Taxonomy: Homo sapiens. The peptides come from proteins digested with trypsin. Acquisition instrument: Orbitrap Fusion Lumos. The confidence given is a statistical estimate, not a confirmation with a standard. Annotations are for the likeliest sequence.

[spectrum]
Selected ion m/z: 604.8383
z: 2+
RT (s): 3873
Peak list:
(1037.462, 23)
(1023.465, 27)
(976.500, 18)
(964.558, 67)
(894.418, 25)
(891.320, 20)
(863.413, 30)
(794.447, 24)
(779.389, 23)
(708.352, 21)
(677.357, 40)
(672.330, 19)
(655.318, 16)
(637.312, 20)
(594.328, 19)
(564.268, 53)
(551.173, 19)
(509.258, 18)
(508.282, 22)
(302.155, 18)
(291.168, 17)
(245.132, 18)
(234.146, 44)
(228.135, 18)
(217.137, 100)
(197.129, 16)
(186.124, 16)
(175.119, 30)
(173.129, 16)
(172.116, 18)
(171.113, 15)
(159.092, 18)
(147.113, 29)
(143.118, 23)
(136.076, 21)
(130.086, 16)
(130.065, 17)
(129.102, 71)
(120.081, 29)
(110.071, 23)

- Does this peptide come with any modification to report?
  No, nothing to report.

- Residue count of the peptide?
  Residue count: 11.

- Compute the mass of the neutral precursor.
  1207.662 Da, which is the difference m/z − 1.00728 multiplied by 2.

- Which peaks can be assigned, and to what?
  147.113 (y1), 594.328 (y5), 794.447 (y7), 964.558 (y9), 245.132 (b2), 302.155 (b3), 129.102 (y1-H2O), 130.086 (y1-NH3), 217.137 (a2), 120.081 (immonium F)

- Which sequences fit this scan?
  - MIGLTVGFDKK (99%)
Another precursor seems to contribute: QLFHPEQLITGKEDAANNYAR (4+), giving 175.119 (y1), 637.312 (y5), 708.352 (y6), 779.389 (y7), 894.418 (y8)